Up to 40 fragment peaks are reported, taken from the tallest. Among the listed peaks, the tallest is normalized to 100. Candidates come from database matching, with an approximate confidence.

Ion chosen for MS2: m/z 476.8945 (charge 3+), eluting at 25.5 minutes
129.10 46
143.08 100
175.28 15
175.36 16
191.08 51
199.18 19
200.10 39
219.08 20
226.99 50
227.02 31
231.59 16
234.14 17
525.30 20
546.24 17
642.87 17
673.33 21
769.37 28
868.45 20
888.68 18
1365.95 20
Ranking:
- SMQDVVEDYKSK (prob. 0.90)
Mods: none
Theoretical neutral mass: 1427.6602 Da
Precursor mass error: +1.0 ppm
Share of listed intensity explained: 35%
Species: Homo sapiens
Neutral mass: 1427.662 Da
Order taken from the database: S1-M2, Q3-V5, E7-D8, Y9-K10, S11-K12
Identified fragments: 191.08: a2, 129.10: y1-H2O, 769.37: y6, 868.45: y7, 219.08: b2, 525.30: y4, 234.14: y2

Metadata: In terms of species, the sample is from Homo sapiens. The sample: treatment: bait: KAT6A-P300 fusion. Digested with trypsin. The mass spectrometer used was Orbitrap Exploris 480, with HCD as the fragmentation method.